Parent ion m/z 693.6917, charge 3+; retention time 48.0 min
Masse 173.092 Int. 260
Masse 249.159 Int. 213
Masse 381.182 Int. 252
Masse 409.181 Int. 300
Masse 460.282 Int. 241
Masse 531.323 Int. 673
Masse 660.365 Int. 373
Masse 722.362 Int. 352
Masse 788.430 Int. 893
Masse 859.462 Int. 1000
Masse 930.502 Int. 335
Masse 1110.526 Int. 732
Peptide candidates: {"EAAHAAEKVNQAAQEATAIR": 0.90}
PTMs: none
Matched intensity: 72%
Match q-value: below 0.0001
Neutral mass: 2078.053 Da
Order not shown by the fragments: E1-H4, A5-Q11, T17-R20
Fragment assignments:
859.46  y8+
788.43  y7+
531.32  y5+
660.37  y6+
930.50  y9+
409.18  b4+
173.09  a2+
460.28  y4+

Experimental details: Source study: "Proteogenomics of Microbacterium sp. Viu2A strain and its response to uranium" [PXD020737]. The sample was obtained from Microbacterium sp. For digestion, trypsin was used. The data come from Q Exactive HF.